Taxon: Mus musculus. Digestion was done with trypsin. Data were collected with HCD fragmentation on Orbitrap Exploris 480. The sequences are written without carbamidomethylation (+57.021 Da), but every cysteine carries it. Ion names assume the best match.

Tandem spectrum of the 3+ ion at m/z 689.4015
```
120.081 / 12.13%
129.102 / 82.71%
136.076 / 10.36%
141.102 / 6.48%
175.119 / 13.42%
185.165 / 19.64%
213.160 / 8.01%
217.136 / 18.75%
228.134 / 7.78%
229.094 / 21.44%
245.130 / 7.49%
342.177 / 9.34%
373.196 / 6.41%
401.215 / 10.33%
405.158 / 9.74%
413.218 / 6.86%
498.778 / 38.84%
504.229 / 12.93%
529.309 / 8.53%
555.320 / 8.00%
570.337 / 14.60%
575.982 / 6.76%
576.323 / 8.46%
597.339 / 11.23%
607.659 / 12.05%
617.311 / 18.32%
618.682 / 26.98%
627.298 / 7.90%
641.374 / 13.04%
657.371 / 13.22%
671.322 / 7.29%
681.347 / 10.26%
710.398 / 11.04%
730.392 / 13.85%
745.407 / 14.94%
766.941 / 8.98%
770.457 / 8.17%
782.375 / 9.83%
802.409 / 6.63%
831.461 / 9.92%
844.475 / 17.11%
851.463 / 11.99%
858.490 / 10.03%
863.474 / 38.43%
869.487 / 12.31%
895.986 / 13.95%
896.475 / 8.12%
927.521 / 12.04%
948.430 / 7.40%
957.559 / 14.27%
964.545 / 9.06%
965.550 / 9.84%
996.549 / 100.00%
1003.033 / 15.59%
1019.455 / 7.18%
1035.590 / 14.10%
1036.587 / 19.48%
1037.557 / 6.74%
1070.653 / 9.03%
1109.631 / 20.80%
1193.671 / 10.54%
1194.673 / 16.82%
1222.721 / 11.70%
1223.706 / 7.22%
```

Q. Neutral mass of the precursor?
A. A neutral mass of 2065.183 Da follows from (m/z − 1.00728) × 3.

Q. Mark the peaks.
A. 175.119 is y1; 401.215 is y3; 529.309 is y4; 657.371 is y5; 770.457 is y6; 996.549 is y8; 498.778 is y8 2+; 1109.631 is y9; 555.320 is y9 2+; 1222.721 is y10; 863.474 is y14 2+; 575.982 is y14 3+; 927.521 is y15 2+; 618.682 is y15 3+; 213.160 is b2; 745.407 is b6; 844.475 is b7; 957.559 is b8; 1070.653 is b9; 185.165 is a2; 405.158 is internal PFC; 504.229 is internal PFCV; 617.311 is internal PFCVI; 730.392 is internal PFCVIL; 120.081 is imm F

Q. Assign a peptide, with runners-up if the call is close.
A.
1. VIKPFCVILPEIQKPER (confidence 99%)